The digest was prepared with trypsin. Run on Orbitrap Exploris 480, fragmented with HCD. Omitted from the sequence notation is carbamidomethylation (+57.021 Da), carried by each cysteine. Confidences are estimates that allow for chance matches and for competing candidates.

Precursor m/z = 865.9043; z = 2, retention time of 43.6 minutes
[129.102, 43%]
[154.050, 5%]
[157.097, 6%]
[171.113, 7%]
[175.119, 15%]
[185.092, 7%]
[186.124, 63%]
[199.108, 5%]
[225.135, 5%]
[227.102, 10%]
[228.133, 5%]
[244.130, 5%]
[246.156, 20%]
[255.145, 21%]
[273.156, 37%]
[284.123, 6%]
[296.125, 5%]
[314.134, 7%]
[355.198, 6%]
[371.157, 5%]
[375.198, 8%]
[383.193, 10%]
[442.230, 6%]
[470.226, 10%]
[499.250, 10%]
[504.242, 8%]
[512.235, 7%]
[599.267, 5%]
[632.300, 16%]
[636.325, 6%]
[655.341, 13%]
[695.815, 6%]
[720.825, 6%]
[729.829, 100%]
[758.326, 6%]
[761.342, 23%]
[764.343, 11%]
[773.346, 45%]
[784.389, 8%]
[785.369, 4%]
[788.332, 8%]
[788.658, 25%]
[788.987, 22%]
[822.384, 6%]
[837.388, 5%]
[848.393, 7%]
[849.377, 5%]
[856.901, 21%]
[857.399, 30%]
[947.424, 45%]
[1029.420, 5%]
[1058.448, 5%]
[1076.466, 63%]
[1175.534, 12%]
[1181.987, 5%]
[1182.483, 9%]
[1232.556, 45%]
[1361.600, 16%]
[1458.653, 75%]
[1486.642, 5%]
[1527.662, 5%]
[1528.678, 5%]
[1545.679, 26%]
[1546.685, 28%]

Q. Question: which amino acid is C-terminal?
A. R = arginine.

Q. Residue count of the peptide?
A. Its length is 15 residues.

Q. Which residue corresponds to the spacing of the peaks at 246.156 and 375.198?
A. The interval measures 129.042 and matches glutamate (E), residue mass 129.043.

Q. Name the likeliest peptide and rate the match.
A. GKSPEGVEWEQEEAR
Confidence: firm

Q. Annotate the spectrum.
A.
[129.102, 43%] internal GV-CO
[154.050, 5%] unassigned
[157.097, 6%] internal GV
[171.113, 7%] unassigned
[175.119, 15%] y1
[185.092, 7%] internal SP
[186.124, 63%] b2
[199.108, 5%] internal PE-CO
[225.135, 5%] unassigned
[227.102, 10%] internal PE
[228.133, 5%] unassigned
[244.130, 5%] unassigned
[246.156, 20%] y2
[255.145, 21%] b3-H2O
[273.156, 37%] b3
[284.123, 6%] internal PEG
[296.125, 5%] internal SPE-H2O
[314.134, 7%] internal SPE
[355.198, 6%] unassigned
[371.157, 5%] internal SPEG
[375.198, 8%] y3
[383.193, 10%] internal PEGV
[442.230, 6%] internal KSPE
[470.226, 10%] unassigned
[499.250, 10%] b5
[504.242, 8%] y4
[512.235, 7%] internal PEGVE
[599.267, 5%] unassigned
[632.300, 16%] y5
[636.325, 6%] unassigned
[655.341, 13%] b7
[695.815, 6%] unassigned
[720.825, 6%] y12-H2O 2+
[729.829, 100%] y12 2+
[758.326, 6%] unassigned
[761.342, 23%] y6
[764.343, 11%] y13-H2O 2+
[773.346, 45%] y13 2+
[784.389, 8%] b8
[785.369, 4%] unassigned
[788.332, 8%] unassigned
[788.658, 25%] unassigned
[788.987, 22%] unassigned
[822.384, 6%] unassigned
[837.388, 5%] y14 2+
[848.393, 7%] unassigned
[849.377, 5%] unassigned
[856.901, 21%] p-H2O 2+
[857.399, 30%] p-NH3 2+
[947.424, 45%] y7
[1029.420, 5%] unassigned
[1058.448, 5%] y8-H2O
[1076.466, 63%] y8
[1175.534, 12%] y9
[1181.987, 5%] unassigned
[1182.483, 9%] unassigned
[1232.556, 45%] y10
[1361.600, 16%] y11
[1458.653, 75%] y12
[1486.642, 5%] unassigned
[1527.662, 5%] y13-H2O
[1528.678, 5%] y13-H2O isotope
[1545.679, 26%] y13
[1546.685, 28%] y13 isotope

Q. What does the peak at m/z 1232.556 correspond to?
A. m/z 1232.556 is due to y10, that is, the last 10 residues (GVEWEQEEAR), charge 1+.